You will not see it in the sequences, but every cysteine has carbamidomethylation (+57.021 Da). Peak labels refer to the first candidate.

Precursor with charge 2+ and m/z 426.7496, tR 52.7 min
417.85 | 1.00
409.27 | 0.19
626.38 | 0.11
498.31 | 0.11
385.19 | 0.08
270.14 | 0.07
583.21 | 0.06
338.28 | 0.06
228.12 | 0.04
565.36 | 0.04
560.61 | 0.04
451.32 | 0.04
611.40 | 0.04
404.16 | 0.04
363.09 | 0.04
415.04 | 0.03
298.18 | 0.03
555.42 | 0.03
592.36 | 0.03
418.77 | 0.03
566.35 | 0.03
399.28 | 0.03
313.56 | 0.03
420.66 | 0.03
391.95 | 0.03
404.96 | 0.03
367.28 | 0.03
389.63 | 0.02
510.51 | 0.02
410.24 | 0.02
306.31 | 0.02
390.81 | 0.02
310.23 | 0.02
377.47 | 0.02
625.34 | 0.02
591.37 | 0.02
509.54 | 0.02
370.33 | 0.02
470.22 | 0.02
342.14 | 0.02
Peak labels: 270.14 is y2; 338.28 is b3-17; 385.19 is y3; 417.85 is p-18(2+); 451.32 is b4-17; 498.31 is y4; 565.36 is b5-18; 611.40 is y5
Peptide call: QLILDDK[+8.0142]
How sure: secure
Elemental formula: C31[13C]6H65N7[15N]2O13
Theoretical neutral mass: 851.4844 Da
Error: +0.3 ppm
Bond coverage: 4 of 6
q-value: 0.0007
Observed mass: 851.485 Da
Stretches of unproven order: Q1-L2, D6-K7

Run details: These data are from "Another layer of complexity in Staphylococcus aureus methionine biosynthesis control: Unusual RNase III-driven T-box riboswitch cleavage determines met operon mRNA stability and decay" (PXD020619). Sample: Staphylococcus aureus subsp. aureus str. Newman. The digestion used trypsin. Ions fragmented via CID. MS2 resolution: low (0.5 m/z tolerance).